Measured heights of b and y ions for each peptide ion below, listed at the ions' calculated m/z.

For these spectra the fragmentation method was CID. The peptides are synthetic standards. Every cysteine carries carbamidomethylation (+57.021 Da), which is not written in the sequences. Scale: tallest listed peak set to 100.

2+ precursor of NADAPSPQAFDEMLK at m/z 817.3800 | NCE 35
260.197 1 y2
301.114 6 b3
372.151 18 b4
391.237 2 y3
469.204 2 b5
520.280 3 y4
539.766 5 y9^2
556.236 5 b6
631.808 29 y11^2
635.307 8 y5
653.289 1 b7
667.326 26 y12^2
724.840 8 y13^2
760.359 6 y14^2
781.348 6 b8
782.375 10 y6
852.385 2 b9
853.412 5 y7
981.471 2 y8
999.453 4 b10
1078.524 27 y9
1114.480 3 b11
1165.556 7 y10
1243.523 1 b12
1262.609 100 y11
1333.646 12 y12
1374.563 2 b13
1448.673 5 y13
1487.647 4 b14

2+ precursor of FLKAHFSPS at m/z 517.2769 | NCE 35
203.103 60 y2
230.650 3 b4^2
261.160 8 b2
290.135 16 y3
299.179 27 b5^2
372.713 3 b6^2
387.201 10 y7^2
389.255 5 b3
416.229 16 b7^2
437.203 10 y4
443.743 13 y8^2
460.292 21 b4
464.756 87 b8^2
574.262 10 y5
597.351 26 b5
645.299 15 y6
744.419 34 b6
773.394 45 y7
831.451 100 b7
886.478 3 y8
928.504 10 b8

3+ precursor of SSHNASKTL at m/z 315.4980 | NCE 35
132.102 4 y1
175.071 3 b2
213.590 4 b4^2
224.642 5 y4^2
233.150 3 y2
249.109 12 b5^2
260.160 7 y5^2
292.625 2 b6^2
356.672 5 b7^2
361.245 11 y3
385.711 26 y7^2
407.196 13 b8^2
426.173 4 b4
429.227 100 y8^2
448.277 28 y4
519.314 3 y5
584.242 2 b6

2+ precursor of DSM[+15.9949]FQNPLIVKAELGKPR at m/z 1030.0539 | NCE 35
350.102 4 b3
457.288 7 y4
570.372 22 y5
660.922 4 y12^2
699.415 11 y6
717.943 11 y13^2
739.272 4 b6
770.452 30 y7
855.507 15 y15^2
898.547 44 y8
929.024 4 y16^2
949.408 11 b8
972.540 100 y17^2
1062.492 11 b9
1110.699 19 y10
1161.561 7 b10
1223.783 4 y11
1320.836 74 y12
1434.879 22 y13
1489.736 7 b13
1562.938 4 y14
1602.820 4 b14
1787.936 7 b16

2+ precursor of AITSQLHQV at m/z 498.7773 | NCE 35
185.128 31 b2
246.145 8 y2
286.176 13 b3
312.677 4 y5^2
356.193 2 y6^2
373.208 3 b4
376.208 4 b7^2
383.204 29 y3
406.717 57 y7^2
440.238 27 b8^2
463.259 11 y8^2
614.351 16 b6
624.346 11 y5
711.378 25 y6
751.410 9 b7
812.426 100 y7
879.468 2 b8

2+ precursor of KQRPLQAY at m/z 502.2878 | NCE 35
182.081 14 y1
253.118 13 y2
257.161 1 b2
312.203 4 b5^2
376.232 30 b6^2
381.177 4 y3
411.751 100 b7^2
413.262 27 b3
438.240 2 y7^2
494.261 29 y4
591.314 20 y5
623.399 15 b5
747.415 17 y6
751.457 16 b6
822.494 5 b7
875.473 43 y7

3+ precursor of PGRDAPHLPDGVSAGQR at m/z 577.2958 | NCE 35
175.119 2 y1
303.178 1 y2
360.199 3 y3
366.183 81 b7^2
395.196 1 y8^2
422.725 93 b8^2
426.210 7 b4
431.236 4 y4
443.723 44 y9^2
471.251 5 b9^2
497.247 6 b5
500.265 21 y10^2
518.268 16 y5
528.765 22 b10^2
557.275 8 b11^2
568.794 48 y11^2
594.299 3 b6
606.810 5 b12^2
617.337 6 y6
650.326 6 b13^2
652.839 7 y13^2
674.358 20 y7
685.844 4 b14^2
710.352 3 y14^2
714.355 5 b15^2
731.358 18 b7
778.384 5 b16^2
789.385 6 y8
816.914 4 y16^2
844.442 27 b8
886.438 100 y9
999.522 3 y10

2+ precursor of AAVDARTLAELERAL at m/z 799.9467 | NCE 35
359.240 4 y3
488.283 2 y4
556.309 2 b11^2
584.315 2 b6
586.343 1 y10^2
601.367 11 y5
621.862 100 y11^2
679.375 3 y12^2
685.363 2 b7
698.881 13 b13^2
730.409 3 y6
734.399 7 b14^2
869.484 3 b9
914.531 4 y8
998.527 13 b10
1015.578 8 y9
1111.611 3 b11
1240.653 7 b12

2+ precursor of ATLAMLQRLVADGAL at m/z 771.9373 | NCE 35
260.160 2 y3
357.213 1 b4
375.187 7 y4
443.252 1 b8^2
446.225 21 y5
499.794 3 b9^2
528.314 1 y10^2
545.293 6 y6
549.329 12 b10^2
584.847 5 b11^2
601.338 3 b6
642.361 8 b12^2
658.377 6 y7
670.871 49 b13^2
706.390 100 b14^2
729.396 2 b7
736.419 1 y14^2
814.478 3 y8
885.497 6 b8
942.537 2 y9
998.582 15 b9
1055.621 2 y10
1097.650 65 b10
1168.687 29 b11
1283.714 10 b12

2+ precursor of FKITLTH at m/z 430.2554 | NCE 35
156.077 14 y1
257.124 7 y2
276.171 41 b2
352.721 1 b6^2
356.721 13 y6^2
370.208 7 y3
389.255 17 b3
471.256 29 y4
490.302 3 b4
584.340 100 y5
603.386 3 b5
704.434 9 b6
712.435 2 y6

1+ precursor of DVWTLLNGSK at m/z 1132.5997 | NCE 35
401.182 17 b3
405.209 49 y4
502.230 42 b4
518.293 82 y5
615.314 43 b5
631.377 60 y6
728.398 61 b6
732.425 74 y7
842.441 19 b7
899.462 55 b8
918.504 96 y8
986.494 22 b9
1017.573 100 y9

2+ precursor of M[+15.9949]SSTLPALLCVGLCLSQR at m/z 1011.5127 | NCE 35
390.210 4 y3
503.294 3 y4
536.238 6 b5
663.324 13 y5
704.328 2 b7
743.897 9 y13^2
776.408 5 y6
800.439 3 y14^2
817.412 4 b8
833.430 27 y7
850.963 1 y15^2
894.479 6 y16^2
930.496 6 b9
932.498 9 y8
1090.527 4 b10
1092.529 33 y9
1189.596 7 b11
1205.613 25 y10
1246.617 2 b12
1318.697 10 y11
1359.701 4 b13
1389.734 3 y12
1486.787 100 y13
1519.732 2 b14
1599.871 4 y14
1632.816 4 b15
1700.919 2 y15
1719.848 1 b16